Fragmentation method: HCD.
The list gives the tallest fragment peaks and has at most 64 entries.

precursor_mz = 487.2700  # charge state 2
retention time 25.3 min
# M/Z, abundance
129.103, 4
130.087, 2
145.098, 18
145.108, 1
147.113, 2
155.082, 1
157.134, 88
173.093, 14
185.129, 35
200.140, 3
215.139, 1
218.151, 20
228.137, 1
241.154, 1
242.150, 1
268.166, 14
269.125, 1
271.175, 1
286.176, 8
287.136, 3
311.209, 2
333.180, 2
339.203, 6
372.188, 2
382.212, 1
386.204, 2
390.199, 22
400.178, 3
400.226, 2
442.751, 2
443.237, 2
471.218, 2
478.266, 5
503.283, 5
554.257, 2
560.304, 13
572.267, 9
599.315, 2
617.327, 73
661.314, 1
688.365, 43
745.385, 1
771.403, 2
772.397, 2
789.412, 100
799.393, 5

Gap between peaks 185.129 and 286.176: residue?
The gap comes to 101.047. The residue that fits is threonine (T), residue mass 101.048.

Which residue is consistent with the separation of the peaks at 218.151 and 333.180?
gap=115.029; residue=aspartate (D); residue mass=115.027

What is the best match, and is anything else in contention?
* AITAGGIGDAK (prob. 0.99)

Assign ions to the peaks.
129.10 y1-H2O+ | 130.09 y1-NH3+ | 145.10 internal TA-CO | 147.11 y1+ | 155.08 internal TA-H2O | 157.13 a2+ | 173.09 internal TA | 185.13 b2+ | 200.14 y2-H2O+ | 215.14 internal IT | 218.15 y2+ | 228.14 internal GGI | 268.17 b3-H2O+ | 286.18 b3+ | 287.14 internal TAGG | 333.18 y3+ | 339.20 b4-H2O+ | 372.19 y4-H2O+ | 386.20 y9-H2O++ | 390.20 y4+ | 442.75 y10-H2O++ | 443.24 y10-NH3++ | 478.27 prec-H2O++ | 503.28 y5+ | 560.30 y6+ | 599.32 y7-H2O+ | 617.33 y7+ | 688.37 y8+ | 771.40 y9-H2O+ | 789.41 y9+

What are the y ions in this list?
y1, y2, y3, y4, y5, y6, y7, y8 and y9.

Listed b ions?
b2 and b3.

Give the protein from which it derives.
Meiotic recombination protein DMC1/LIM15 homolog (DMC1, Q14565), residues 329 to 339.